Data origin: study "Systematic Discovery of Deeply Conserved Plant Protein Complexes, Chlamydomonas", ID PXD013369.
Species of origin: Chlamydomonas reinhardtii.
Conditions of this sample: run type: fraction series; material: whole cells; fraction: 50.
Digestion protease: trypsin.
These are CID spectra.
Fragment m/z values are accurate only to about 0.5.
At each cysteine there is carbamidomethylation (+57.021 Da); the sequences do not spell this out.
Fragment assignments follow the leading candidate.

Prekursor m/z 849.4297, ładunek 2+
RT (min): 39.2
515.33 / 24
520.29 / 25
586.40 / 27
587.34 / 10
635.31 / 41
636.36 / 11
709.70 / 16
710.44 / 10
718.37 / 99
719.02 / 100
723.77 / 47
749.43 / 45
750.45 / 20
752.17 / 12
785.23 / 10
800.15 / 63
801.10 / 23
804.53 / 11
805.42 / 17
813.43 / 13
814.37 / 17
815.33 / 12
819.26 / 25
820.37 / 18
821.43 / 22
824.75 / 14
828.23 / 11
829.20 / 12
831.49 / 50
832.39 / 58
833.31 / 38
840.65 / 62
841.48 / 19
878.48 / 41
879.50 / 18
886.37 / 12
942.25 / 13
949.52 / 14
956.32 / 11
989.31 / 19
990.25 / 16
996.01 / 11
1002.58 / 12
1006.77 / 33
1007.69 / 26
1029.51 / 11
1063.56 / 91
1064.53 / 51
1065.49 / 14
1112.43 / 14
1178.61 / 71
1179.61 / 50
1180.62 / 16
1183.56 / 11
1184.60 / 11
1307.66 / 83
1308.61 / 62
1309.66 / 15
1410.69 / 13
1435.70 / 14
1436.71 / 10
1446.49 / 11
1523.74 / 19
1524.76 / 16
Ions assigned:
ion	m/z
y4	515.33
y5 +A	586.40
y6 +Y	749.43
y7 +E	878.48
y9 +GQ	1063.56
y10 +D	1178.61
y11 +E	1307.66
y12 +K	1435.70
y12^2+	718.37
y13^2+ +Y	800.15
b4	520.29
b5 +D	635.31
b8 +GQE	949.52
b9 +Y	1112.43
b10 +A	1183.56
b12 +QV	1410.69
b13 +I	1523.74
precursor-18^2+	840.65
y5 isotope	587.34
b5 isotope	636.36
y6 isotope	750.45
y7 isotope	879.50
y9 isotope	1064.53
y10 isotope	1179.61
y11 isotope	1308.61
y12 isotope	1436.71
b13 isotope	1524.76
Matches:
  VYKEDGQEYAQVIR (prob. 0.99)
Molecular formula: C75H116N20O25
Theoretical neutral mass: 1696.8420 Da
Explained intensity: 56%
Bond coverage: 11 of 13
Termini: one end was not made by the enzyme